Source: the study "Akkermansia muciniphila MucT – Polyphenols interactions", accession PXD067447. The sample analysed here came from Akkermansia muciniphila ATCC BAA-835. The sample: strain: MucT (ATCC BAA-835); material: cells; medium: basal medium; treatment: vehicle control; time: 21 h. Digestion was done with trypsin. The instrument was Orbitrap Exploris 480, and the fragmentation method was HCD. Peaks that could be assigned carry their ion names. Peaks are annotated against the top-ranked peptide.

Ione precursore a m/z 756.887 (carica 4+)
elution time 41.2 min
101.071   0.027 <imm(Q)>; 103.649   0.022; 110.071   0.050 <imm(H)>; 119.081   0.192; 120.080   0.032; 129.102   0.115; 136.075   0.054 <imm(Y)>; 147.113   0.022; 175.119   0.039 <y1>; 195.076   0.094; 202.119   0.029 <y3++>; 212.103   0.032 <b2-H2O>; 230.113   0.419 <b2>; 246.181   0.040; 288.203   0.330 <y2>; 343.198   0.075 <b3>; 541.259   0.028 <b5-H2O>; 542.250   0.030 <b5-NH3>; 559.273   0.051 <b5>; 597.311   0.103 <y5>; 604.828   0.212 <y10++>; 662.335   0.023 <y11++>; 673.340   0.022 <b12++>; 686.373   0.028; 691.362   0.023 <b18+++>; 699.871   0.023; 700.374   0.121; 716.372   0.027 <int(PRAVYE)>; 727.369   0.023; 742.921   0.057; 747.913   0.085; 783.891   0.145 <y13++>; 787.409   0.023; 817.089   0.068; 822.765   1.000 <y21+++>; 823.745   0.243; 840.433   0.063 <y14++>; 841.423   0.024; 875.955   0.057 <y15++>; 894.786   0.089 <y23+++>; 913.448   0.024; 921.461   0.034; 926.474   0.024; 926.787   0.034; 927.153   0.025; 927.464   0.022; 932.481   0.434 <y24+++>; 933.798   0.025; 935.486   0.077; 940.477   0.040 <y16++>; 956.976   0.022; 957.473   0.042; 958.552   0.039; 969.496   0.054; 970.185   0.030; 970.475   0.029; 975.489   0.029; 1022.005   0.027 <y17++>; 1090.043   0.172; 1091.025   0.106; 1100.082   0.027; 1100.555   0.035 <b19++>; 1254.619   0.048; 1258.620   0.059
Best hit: TQLTDPRAVYEALGWDVRQIDGHDIR [0.99]
PTMs: none
Matched intensity: 62%
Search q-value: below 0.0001
Organism: Akkermansia muciniphila
Order taken from the database: T1-Q2, T4-D5, P6-V9, G14-W15, V17-R18, I20-D21, G22-H23